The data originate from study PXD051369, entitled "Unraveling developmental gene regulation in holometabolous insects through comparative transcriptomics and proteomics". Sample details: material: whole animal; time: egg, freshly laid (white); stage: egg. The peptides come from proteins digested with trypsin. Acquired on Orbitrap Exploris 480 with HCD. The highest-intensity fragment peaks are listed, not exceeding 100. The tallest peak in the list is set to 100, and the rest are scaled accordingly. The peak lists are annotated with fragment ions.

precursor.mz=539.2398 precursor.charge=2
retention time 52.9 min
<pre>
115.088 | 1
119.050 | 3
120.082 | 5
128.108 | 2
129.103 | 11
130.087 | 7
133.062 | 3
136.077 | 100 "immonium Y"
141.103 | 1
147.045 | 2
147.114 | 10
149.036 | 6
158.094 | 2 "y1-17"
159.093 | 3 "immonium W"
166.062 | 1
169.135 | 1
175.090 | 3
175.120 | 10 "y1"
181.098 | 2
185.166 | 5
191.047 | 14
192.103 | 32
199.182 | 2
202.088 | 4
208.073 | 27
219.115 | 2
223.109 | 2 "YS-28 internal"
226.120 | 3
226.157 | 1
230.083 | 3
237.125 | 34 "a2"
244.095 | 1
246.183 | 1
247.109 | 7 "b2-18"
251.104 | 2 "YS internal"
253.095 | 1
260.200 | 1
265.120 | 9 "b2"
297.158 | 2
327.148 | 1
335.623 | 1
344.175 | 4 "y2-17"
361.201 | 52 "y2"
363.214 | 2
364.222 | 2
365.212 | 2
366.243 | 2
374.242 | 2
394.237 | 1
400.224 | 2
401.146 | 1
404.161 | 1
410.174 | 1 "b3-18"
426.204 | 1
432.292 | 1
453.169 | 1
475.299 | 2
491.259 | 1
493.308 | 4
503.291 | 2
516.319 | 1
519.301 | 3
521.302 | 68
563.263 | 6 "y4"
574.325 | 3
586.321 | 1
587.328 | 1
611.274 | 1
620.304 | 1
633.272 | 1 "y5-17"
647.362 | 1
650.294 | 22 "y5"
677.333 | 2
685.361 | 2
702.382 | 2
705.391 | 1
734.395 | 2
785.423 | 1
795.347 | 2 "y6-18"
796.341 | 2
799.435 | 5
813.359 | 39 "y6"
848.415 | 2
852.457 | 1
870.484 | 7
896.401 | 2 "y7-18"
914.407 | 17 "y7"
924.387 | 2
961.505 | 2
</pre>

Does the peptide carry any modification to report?
No reportable modification.

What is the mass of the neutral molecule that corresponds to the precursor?
From (m/z − 1.00728) × 2 we get 1076.465 Da.

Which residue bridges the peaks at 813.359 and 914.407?
Delta = 101.048; match: threonine (T) (residue mass 101.048).

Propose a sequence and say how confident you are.
* YTYSSDWR 99%